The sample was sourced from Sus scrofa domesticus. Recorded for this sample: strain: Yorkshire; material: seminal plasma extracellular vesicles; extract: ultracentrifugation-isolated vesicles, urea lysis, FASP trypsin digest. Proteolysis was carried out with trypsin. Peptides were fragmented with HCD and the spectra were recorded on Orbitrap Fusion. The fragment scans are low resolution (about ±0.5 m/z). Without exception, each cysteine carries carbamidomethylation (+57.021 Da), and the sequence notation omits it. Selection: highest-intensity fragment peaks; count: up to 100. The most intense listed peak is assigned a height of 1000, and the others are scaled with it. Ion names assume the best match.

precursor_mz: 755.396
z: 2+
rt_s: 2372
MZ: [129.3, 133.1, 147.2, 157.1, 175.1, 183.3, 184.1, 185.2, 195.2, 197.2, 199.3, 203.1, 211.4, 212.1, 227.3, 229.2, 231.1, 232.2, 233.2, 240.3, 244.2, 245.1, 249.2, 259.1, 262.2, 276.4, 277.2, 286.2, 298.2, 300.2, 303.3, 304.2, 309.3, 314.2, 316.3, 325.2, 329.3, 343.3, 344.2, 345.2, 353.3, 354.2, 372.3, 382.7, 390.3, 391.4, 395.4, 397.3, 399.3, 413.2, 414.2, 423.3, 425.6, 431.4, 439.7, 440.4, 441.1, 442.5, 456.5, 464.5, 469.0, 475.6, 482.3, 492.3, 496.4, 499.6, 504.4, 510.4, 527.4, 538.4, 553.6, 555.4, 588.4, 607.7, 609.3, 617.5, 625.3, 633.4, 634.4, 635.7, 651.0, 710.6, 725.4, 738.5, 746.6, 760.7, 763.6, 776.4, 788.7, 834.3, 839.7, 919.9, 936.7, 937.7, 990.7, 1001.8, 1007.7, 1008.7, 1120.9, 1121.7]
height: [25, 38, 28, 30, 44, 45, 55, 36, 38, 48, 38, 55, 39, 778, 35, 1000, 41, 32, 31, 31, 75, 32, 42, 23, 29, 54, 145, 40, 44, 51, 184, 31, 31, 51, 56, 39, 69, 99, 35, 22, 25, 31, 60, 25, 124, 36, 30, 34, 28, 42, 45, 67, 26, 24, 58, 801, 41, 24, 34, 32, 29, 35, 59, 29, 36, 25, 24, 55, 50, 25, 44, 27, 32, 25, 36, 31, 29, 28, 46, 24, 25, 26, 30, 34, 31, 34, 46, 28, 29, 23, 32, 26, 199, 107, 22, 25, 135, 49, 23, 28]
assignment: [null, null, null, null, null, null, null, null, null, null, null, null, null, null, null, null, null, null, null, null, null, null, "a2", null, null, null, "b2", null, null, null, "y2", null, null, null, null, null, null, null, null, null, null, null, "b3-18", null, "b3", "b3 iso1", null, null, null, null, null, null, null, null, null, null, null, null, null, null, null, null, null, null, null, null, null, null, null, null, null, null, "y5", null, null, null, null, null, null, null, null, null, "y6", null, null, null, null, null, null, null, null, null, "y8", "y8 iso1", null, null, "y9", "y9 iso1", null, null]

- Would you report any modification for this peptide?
  No modifications to list.

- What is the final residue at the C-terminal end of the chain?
  R (arginine).

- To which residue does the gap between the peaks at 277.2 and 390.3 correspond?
  The distance between the peaks is 113.1, which fits the residue mass of leucine or isoleucine (L/I), 113.1.

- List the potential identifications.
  {"EFLIAPNHLGDQR": "99%"}